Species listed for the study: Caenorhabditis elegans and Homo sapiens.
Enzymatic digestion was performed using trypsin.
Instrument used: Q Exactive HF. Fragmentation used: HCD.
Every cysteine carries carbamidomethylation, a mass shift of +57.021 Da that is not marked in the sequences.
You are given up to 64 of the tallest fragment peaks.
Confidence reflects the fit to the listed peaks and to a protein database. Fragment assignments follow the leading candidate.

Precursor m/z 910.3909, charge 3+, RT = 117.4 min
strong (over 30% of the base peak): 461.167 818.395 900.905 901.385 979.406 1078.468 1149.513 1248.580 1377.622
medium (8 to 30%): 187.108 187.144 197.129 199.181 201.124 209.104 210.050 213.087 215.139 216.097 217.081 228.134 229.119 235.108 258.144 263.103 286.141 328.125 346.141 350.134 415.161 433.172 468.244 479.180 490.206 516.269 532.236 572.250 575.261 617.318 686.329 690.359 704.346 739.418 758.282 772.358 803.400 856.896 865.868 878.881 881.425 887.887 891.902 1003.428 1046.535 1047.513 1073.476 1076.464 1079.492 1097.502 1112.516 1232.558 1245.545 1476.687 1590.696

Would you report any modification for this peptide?
Yes, as follows: oxidation on M7 and deamidation on N18.

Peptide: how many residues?
Peptide length = 24 residues.

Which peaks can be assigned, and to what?
516.269 -> y4; 617.318 -> y5; 704.346 -> y6; 979.406 -> y8; 490.206 -> y8++; 1078.468 -> y9; 1149.513 -> y10; 575.261 -> y10++; 1248.580 -> y11; 1377.622 -> y12; 1476.687 -> y13; 1076.464 -> y19++; 217.081 -> b2; 479.180 -> b4; 686.329 -> y6-H2O; 346.141 -> b3-H2O; 461.167 -> b4-H2O; 201.124 -> int VE-CO; 229.119 -> int VE; 235.108 -> int SF; 263.103 -> int FD; 350.134 -> int SFD

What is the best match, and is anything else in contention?
ESFDVGM[Oxidation]NENNVEVAVCN[Deamidated]STGFHR
Confidence: 0.99

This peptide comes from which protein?
Proteasome subunit alpha type-2 (pas-2, Q27488, Caenorhabditis elegans), residues 195 to 218.

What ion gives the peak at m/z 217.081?
m/z 217.081 = b2; the first 2 residues (ES), charge 1+.

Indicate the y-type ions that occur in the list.
y4, y5, y6, y8, y9, y10, y11, y12, y13 and y19.

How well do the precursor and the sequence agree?
A theoretical m/z of 910.3904 puts the error at +0.6 ppm.